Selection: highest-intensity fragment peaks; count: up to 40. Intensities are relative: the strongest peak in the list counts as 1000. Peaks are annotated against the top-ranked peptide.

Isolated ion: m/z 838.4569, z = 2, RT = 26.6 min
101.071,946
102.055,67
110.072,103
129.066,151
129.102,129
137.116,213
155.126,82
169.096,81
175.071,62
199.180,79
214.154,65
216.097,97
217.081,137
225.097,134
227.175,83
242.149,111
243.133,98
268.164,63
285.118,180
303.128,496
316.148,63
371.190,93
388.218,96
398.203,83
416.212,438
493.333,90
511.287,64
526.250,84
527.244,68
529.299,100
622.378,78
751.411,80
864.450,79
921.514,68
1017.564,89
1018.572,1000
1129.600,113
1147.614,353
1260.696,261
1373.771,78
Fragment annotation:
ion	m/z
y1 +K(+8)	155.126
y4 +TTK(+8)	493.333
y5 +E	622.378
y6 +E	751.411
y8 +AV	921.514
y9 +P	1018.572
y10 +E	1147.614
y11 +L	1260.696
y12 +L	1373.771
b2 +SS	175.071
b3 +Q	303.128
b4 +L	416.212
b5 +L	529.299
y1-H2O	137.116
y10-H2O	1129.600
b3-H2O	285.118
b4-H2O	398.203
b5-H2O	511.287
a4	388.218
internal PA	169.096
internal LL-CO	199.180
internal QL-CO	214.154
internal SQ	216.097
internal LL	227.175
internal QL	242.149
internal LE	243.133
internal PAV	268.164
internal PAVEE	526.250
imm(Q)	101.071
imm(E)	102.055
Possible sequences:
#1 SSQLLEPAVEETTK(+8)K(+8) - very high
Modified residues: a heavy SILAC label on K14 and a heavy SILAC label on K15 | Chemical formula: C59[13C]12H122N14[15N]4O27 | Theoretical neutral mass: 1674.9011 Da | Intensity explained: 85% | Protein's organism: Homo sapiens | Precursor neutral mass: 1674.899 Da | Residues whose order the peaks leave open: A8-V9, T12-K14

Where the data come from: Species: Homo sapiens. Sample details: strain: HEK293T; material: nuclear extract pull-down; extract: mononucleosome pull-down, in-gel digest; bait: H2AK119ub1 mononucleosome and unmodified H2A mononucleosome mixed. Cleaved with trypsin. Recorded with HCD fragmentation (instrument: Q Exactive).